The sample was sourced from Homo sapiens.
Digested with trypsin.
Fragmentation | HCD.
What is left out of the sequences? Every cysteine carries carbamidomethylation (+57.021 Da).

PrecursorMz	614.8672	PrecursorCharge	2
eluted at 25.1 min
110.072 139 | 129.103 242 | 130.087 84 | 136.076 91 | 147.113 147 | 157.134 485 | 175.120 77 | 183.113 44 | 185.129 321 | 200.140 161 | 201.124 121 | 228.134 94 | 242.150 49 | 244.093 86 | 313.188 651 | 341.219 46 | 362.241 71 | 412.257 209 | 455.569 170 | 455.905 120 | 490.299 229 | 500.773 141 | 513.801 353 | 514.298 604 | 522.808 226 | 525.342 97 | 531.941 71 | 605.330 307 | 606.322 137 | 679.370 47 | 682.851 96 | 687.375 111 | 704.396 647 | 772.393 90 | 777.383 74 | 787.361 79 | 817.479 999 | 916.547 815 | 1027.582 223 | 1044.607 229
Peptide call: ALQVLVDQSKK
How sure: 0.99
Lower-ranked matches: none
Mods: none
Theoretical neutral mass: 1227.7187 Da
Share of listed intensity explained: 83%
Bonds covered: 8 of 10
From protein: Vam6/Vps39-like protein (VPS39, Q96JC1)
Position in protein: 518-528
Protein's organism: Homo sapiens
Measured neutral mass: 1227.720 Da
Fragment matches:
m/z 147.113: y1
m/z 362.241: y3
m/z 490.299: y4
m/z 605.330: y5
m/z 704.396: y6
m/z 817.479: y7
m/z 916.547: y8
m/z 1044.607: y9
m/z 522.808: y9^2+
m/z 185.129: b2
m/z 313.188: b3
m/z 412.257: b4
m/z 525.342: b5
m/z 129.103: y1-H2O
m/z 130.087: y1-NH3
m/z 687.375: y6-NH3
m/z 1027.582: y9-NH3
m/z 513.801: y9-H2O^2+
m/z 514.298: y9-NH3^2+
m/z 157.134: a2
m/z 200.140: internal QV-CO
m/z 228.134: internal QV
m/z 242.150: internal LQ
m/z 244.093: internal DQ
m/z 341.219: internal LQV